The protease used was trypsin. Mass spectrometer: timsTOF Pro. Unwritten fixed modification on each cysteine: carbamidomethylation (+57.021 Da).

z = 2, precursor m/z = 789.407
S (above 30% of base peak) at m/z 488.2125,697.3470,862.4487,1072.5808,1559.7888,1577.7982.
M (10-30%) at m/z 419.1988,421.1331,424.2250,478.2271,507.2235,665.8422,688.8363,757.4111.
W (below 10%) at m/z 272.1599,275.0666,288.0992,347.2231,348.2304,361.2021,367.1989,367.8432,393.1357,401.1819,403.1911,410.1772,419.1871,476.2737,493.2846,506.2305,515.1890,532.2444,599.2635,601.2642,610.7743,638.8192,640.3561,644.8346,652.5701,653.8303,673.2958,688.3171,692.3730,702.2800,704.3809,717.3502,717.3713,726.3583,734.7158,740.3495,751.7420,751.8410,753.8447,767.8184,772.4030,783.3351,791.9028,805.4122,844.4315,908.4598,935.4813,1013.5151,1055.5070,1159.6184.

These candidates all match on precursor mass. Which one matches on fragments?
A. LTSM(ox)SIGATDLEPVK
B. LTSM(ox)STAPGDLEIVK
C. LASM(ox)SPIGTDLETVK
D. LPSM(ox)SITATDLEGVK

Choice C, LASM(ox)SPIGTDLETVK. b and y ions that find a matching peak: 1 for A, 1 for B, 10 for C and 1 for D.

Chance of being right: 99%
What each peak is: 1072.58 y10, 1577.80 p, 862.45 y8, 697.35 y13++, 488.21 b5-H2O, 757.41 p-CH4SO++, 419.20 b4, 688.84 y13-NH3++, 653.83 y12++, 704.38 y6, 506.23 b5, 1159.62 y11, 844.43 y8-H2O, 272.16 b3, 401.18 b4-H2O, 476.27 y4